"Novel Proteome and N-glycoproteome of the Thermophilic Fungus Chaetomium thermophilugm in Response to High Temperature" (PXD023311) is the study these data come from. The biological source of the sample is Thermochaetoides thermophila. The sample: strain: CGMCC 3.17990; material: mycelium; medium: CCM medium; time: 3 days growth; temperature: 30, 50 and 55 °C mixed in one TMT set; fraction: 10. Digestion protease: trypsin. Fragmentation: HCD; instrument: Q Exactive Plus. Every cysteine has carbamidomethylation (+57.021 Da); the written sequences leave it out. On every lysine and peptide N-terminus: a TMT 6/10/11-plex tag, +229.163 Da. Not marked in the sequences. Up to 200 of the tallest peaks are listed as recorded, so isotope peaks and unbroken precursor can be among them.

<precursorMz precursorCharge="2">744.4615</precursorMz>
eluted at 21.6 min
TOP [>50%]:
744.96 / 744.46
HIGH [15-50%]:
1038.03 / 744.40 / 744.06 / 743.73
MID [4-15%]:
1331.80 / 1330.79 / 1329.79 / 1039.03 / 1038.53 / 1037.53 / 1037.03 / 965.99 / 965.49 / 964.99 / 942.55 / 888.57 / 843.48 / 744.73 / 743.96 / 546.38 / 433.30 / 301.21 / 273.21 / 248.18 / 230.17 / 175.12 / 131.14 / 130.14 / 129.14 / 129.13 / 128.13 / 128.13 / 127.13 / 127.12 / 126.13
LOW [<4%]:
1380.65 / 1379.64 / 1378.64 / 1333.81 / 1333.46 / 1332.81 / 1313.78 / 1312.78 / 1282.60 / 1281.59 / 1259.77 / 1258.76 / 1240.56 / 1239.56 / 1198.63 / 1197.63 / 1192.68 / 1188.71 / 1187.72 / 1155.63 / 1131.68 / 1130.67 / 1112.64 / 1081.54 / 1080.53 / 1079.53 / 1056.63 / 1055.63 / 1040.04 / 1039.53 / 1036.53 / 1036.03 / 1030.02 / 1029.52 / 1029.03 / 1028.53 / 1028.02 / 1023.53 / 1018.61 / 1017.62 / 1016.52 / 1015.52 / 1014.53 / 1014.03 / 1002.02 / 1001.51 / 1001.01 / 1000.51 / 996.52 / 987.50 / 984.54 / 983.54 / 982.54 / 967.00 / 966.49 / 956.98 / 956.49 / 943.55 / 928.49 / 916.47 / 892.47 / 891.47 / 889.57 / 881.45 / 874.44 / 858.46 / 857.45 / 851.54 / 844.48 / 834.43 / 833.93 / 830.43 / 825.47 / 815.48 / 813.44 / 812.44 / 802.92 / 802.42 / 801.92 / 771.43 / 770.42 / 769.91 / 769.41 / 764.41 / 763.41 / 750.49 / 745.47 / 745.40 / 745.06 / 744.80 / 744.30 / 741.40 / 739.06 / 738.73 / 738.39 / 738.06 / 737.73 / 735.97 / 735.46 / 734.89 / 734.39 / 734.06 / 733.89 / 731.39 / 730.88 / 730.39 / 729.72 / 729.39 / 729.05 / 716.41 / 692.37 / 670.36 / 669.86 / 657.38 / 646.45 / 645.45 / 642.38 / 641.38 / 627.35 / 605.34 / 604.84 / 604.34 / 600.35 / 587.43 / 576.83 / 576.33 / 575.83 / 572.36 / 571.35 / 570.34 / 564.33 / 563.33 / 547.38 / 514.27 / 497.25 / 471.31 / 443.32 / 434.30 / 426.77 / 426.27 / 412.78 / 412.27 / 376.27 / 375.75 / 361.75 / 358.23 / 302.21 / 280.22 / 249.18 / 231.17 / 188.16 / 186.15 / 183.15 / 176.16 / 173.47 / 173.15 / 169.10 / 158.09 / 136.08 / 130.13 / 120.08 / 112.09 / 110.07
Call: AGLEGSVVIGK (firm)
Chemical formula: C61[13C]8H120N14[15N]2O19
Calculated monoisotopic mass: 1486.9125 Da
Precursor error: -2.7 ppm
Bonds covered: 9 of 10
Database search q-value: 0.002
Organism: Chaetomium thermophilum
Termini: one end was not made by the enzyme
Residues whose order the peaks leave open: S6-V7
Fragment matches: reporter at 126.13, reporter at 127.12, reporter at 127.13, reporter at 128.13, reporter at 128.13, reporter at 129.13, reporter at 129.14, reporter at 130.13, reporter at 130.14, reporter at 131.14, tag ion at 230.17, tag ion 13C at 231.17, a1 at 273.21, b1 at 301.21, b1 13C at 302.21, b2 at 358.23, y1 at 376.27, y2 at 433.30, y2 13C at 434.30, a3 at 443.32, b3 at 471.31, y3 at 546.38, y3 13C at 547.38, a4 at 572.36, b4 at 600.35, y4 at 645.45, y4 13C at 646.45, b5 at 657.38, p-H2O++ at 735.46, p++ at 744.46, p++ 13C at 744.96, p++ 13C2 at 745.47, a7 at 815.48, b7-H2O at 825.47, b7 at 843.48, b7 13C at 844.48, y7 at 888.57, y7 13C at 889.57, b8 at 942.55, b8 13C at 943.55, y8 at 1017.62, b9 at 1055.63, b9 13C at 1056.63, b10 at 1112.64, y10 at 1187.72, y10 13C at 1188.71